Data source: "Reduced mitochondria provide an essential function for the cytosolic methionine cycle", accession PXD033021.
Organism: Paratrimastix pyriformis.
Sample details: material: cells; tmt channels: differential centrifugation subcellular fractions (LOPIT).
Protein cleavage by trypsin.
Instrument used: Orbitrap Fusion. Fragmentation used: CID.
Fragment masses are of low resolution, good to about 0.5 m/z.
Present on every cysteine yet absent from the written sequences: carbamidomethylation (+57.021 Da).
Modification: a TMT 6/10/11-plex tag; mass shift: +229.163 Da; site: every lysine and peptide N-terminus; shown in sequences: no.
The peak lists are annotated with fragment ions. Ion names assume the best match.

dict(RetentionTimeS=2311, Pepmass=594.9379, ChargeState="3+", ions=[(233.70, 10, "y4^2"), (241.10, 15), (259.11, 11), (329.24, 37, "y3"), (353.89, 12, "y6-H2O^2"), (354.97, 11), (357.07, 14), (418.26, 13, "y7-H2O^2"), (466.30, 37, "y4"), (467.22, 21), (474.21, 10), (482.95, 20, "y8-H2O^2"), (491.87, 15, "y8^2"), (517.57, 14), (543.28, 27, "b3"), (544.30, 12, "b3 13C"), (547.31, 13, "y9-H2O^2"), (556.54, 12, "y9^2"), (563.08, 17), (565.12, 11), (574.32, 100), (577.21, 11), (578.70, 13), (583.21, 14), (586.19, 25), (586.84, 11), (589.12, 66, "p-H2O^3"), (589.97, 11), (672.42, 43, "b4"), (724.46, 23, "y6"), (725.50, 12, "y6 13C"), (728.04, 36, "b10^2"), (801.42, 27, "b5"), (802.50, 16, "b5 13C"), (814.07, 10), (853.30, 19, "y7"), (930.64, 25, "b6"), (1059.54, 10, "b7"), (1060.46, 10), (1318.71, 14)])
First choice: SPEEEEEEEHGPR
P(correct): 99%
Modified residues: only the fixed ones
Formula: C70[13C]4H112N19[15N]O31
Explained intensity: 59%
Cleavages seen: 7 of 12
Protein: Outer arm dynein light chain 1 (PAPYR_8653, A0ABQ8UEB2)
Taxon: Paratrimastix pyriformis
Order not shown by the fragments: S1-E3, G11-R13